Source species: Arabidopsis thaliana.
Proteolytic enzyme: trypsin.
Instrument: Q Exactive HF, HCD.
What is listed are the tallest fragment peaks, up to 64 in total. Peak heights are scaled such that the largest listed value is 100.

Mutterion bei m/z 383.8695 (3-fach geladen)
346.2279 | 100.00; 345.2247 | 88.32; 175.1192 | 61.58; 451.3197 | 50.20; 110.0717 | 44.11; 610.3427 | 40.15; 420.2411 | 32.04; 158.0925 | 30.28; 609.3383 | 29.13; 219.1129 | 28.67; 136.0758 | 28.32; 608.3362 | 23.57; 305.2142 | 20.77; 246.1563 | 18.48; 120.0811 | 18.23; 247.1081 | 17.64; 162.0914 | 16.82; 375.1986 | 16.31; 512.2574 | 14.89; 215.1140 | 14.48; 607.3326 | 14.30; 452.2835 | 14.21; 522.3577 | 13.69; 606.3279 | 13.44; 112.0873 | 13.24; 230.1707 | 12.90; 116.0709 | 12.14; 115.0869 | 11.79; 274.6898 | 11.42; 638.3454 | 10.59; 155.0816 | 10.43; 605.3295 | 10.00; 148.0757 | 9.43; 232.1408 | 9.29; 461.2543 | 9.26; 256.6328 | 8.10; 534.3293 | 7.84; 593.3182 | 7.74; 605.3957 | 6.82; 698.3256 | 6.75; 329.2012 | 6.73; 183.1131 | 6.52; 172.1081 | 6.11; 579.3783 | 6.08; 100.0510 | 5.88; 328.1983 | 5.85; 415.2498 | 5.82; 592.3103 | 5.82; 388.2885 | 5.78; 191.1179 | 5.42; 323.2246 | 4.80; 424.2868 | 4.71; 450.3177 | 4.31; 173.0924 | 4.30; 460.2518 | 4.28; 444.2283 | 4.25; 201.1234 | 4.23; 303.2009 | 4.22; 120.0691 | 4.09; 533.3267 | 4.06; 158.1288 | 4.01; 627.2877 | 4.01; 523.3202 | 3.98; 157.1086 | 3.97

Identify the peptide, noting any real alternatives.
(+304.21)-FADHEAR (confidence 99%)

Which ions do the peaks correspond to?
175.1192: y1 | 246.1563: y2 | 375.1986: y3 | 512.2574: y4 | 256.6328: y4(2+) | 627.2877: y5 | 698.3256: y6 | 452.2835: b1 | 523.3202: b2 | 638.3454: b3 | 157.1086: y1-H2O | 158.0925: y1-NH3 | 424.2868: a1 | 110.0717: immonium H | 112.0873: immonium R-NH3 | 120.0811: immonium F | 305.2142: tag ion

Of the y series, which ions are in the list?
y1, y2, y3, y4, y5 and y6.

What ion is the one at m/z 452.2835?
m/z 452.2835 = b1; the first residue (F), charge 1+.

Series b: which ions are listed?
b1, b2 and b3.